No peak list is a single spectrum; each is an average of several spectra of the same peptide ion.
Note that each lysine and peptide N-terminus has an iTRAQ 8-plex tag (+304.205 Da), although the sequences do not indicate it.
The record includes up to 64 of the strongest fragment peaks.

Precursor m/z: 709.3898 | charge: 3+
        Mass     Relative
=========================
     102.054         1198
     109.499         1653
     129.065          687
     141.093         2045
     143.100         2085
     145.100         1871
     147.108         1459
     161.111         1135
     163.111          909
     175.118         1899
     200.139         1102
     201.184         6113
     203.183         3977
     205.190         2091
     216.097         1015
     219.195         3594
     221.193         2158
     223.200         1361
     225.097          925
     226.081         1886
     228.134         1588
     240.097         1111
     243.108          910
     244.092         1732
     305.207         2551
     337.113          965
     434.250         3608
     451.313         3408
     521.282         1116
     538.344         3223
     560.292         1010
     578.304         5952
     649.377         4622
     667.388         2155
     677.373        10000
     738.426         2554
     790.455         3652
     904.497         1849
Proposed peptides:
1. ESGVINEQNLAESK (99%)
Mods: only the fixed ones | Chemical formula: C76[13C]14H152N24[15N]2O32 | Monoisotopic mass: 2125.1476 Da | Intensity explained: 60% | Bond coverage: 10 of 13 | From protein: ATP synthase subunit beta, chloroplastic (atpB, P19366) | Protein's organism: Arabidopsis thaliana | Residues the ladder does not order: E7-L10
Interpreted peaks: 451.313 y1; 538.344 y2; 667.388 y3; 738.426 y4; 434.250 b1; 521.282 b2; 578.304 b3; 677.373 b4; 790.455 b5; 904.497 b6; 649.377 y3-H2O; 560.292 b3-H2O; 200.139 int(IN-CO); 216.097 int(NE-CO); 226.081 int(NE-H2O); 228.134 int(IN); 243.108 int(QN); 244.092 int(NE); 102.054 Imm-E; 305.207 tag ion

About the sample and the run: Sampled organism(s): Arabidopsis thaliana. Fragmented by HCD.